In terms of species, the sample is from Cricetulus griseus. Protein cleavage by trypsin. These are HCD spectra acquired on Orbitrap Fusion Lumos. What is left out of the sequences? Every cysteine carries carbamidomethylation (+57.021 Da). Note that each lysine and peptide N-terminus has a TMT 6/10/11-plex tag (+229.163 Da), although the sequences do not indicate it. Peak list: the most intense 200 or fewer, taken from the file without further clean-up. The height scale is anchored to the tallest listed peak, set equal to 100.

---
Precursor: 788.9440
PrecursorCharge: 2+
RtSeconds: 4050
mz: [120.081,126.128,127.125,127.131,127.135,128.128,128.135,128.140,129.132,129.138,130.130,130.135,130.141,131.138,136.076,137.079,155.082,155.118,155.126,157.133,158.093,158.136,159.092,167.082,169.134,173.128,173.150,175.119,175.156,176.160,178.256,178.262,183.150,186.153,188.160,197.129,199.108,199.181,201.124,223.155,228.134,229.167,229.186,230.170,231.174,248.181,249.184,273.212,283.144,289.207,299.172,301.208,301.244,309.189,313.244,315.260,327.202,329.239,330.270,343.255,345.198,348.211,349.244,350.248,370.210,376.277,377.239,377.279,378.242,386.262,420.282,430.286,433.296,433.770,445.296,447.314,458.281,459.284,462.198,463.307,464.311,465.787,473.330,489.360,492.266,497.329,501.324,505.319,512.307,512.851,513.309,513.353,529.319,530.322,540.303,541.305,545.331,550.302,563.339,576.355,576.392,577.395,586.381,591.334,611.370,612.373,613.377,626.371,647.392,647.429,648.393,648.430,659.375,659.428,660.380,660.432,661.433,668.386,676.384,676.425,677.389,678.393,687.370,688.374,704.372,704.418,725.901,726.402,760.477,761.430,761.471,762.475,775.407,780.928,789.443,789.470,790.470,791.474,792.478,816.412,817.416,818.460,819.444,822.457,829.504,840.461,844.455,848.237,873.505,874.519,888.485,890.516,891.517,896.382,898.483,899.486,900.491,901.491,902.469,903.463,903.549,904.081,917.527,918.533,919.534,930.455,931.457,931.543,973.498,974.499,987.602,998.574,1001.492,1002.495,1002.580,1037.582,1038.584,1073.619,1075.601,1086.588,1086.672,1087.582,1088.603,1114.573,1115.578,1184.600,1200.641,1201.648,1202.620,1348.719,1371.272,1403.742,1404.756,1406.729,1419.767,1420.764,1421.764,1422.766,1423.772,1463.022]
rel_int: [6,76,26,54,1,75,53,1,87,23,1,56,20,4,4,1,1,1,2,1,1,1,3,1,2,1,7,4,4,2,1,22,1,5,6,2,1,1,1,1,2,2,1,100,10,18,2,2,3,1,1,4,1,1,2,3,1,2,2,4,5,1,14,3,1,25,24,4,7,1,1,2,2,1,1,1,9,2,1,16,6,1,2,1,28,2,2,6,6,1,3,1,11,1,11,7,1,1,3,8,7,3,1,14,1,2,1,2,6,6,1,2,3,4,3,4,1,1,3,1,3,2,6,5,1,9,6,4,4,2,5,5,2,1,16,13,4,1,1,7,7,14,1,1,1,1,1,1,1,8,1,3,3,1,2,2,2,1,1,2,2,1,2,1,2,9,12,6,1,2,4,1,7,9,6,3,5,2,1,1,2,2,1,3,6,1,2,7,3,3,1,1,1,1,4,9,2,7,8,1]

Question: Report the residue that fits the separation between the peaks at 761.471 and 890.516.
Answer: The interval measures 129.045 and matches glutamate (E), residue mass 129.043.

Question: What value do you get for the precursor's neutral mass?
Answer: 1575.873 Da [(m/z − 1.00728) × 2].

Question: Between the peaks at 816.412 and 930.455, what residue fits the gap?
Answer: The step is 114.043; asparagine (N) has residue mass 114.043 and matches it.

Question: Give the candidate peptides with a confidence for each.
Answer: FYFENALSK (99%)

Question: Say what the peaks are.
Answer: Imm-F (120.08); reporter (126.13); reporter (127.13); reporter (127.13); reporter (127.14); reporter (128.13); reporter (128.14); reporter (128.14); reporter (129.13); reporter (129.14); reporter (130.13); reporter (130.14); reporter (130.14); reporter (131.14); Imm-Y (136.08); Imm-Y isotope (137.08); tag ion (230.17); tag ion isotope (231.17); internal NAL (299.17); a1 (349.24); a1 isotope (350.25); y1 (376.28); b1 (377.24); y1 isotope (377.28); b1 isotope (378.24); y2-H2O (445.30); internal FENA (462.20); y2 (463.31); y2 isotope (464.31); a2 (512.31); a2 isotope (513.31); b2 (540.30); b2 isotope (541.31); y3 (576.39); y3 isotope (577.40); y4 (647.43); y4 isotope (648.43); a3 (659.38); b3 (687.37); b3 isotope (688.37); y5 (761.47); b4 (816.41); y6 (890.52); y6 isotope (891.52); b5 (930.46); a6 (973.50); b6 (1001.49); b6 isotope (1002.50); y7 (1037.58); a7 (1086.59); b7 (1114.57); y8 (1200.64)